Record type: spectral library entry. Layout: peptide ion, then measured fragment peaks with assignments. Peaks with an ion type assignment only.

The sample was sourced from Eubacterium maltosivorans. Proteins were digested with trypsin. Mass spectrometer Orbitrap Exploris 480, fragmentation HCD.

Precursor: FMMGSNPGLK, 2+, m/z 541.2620
(120.081,35) Imm-F
(251.121,93) a2
(279.117,26) b2
(414.271,40) y4
(615.352,8) y6
(672.368,51) y7
(803.407,100) y8
(934.452,16) y9
Estimated probability: 99%